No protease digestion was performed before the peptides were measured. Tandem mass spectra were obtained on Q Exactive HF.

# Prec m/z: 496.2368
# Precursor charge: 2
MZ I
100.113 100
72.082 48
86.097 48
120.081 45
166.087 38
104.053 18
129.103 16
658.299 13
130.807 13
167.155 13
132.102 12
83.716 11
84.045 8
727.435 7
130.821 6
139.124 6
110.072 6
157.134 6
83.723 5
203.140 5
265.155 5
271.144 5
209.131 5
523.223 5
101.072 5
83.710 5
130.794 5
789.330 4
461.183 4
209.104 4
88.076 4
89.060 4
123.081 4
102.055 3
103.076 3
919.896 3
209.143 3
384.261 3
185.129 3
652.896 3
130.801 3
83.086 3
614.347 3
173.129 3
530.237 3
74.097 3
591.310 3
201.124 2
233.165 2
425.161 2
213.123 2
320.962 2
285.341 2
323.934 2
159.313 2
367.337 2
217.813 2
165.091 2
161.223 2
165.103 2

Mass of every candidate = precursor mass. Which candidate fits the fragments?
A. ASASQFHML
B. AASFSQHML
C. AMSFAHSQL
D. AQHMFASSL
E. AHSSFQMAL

It is E, AHSSFQMAL. The number of matched b and y ions is 1 for A, 1 for B, 1 for C, 1 for D and 6 for E.

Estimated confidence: secure
Fragment matches: 84.045 -> Q-NH3 immonium; 86.097 -> L/I immonium; 101.072 -> Q immonium; 104.053 -> M immonium; 110.072 -> H immonium; 120.081 -> F immonium; 132.102 -> y1; 185.129 -> y2-H2O; 203.140 -> y2; 209.104 -> b2; 530.237 -> b5; 658.299 -> b6; 789.330 -> b7